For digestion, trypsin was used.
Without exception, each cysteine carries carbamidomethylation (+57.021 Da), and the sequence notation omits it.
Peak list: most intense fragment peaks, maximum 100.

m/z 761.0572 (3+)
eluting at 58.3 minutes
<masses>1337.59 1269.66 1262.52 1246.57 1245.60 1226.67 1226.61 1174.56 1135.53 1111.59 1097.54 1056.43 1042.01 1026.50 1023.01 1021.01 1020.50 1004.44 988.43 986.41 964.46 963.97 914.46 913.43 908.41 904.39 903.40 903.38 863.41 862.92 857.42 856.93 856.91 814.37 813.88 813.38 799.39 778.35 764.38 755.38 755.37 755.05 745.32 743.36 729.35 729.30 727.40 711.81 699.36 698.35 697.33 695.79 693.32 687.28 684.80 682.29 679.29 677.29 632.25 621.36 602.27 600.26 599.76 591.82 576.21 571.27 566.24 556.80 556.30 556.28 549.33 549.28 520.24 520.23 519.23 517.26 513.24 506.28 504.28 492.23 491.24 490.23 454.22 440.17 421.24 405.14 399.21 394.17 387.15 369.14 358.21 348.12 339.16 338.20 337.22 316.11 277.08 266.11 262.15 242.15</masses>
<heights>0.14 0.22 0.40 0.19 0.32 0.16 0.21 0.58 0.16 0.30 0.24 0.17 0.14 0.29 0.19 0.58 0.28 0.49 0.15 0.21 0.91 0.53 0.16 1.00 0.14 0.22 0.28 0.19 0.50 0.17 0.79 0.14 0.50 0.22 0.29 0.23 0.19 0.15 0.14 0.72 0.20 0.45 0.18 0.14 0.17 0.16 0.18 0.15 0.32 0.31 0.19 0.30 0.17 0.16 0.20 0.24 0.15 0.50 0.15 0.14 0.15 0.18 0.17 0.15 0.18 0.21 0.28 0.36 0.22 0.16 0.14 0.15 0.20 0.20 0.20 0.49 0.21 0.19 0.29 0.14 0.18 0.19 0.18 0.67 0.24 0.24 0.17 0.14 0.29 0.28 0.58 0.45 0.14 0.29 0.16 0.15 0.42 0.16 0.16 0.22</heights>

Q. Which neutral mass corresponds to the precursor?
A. Neutral mass: 2280.150 Da; formula: (m/z − 1.00728) × 3.

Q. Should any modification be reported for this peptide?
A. Negative.

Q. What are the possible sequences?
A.
#1 QLLTTVDDGIQAIVHCPDTGK 99%

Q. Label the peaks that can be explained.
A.
242.15,b2
337.22,b3-H2O
338.20,b3-NH3
387.15,internal VDDG
517.26,y5
549.28,y10 2+
677.29,y6
698.35,y13 2+
755.05,parent-H2O 3+
755.38,parent-NH3 3+
813.38,y15 2+
813.88,y15 2+ 13C
862.92,y16 2+
913.43,y8
963.97,y18 2+
964.46,y18 2+ 13C
1020.50,y19 2+
1026.50,y9
1097.54,y10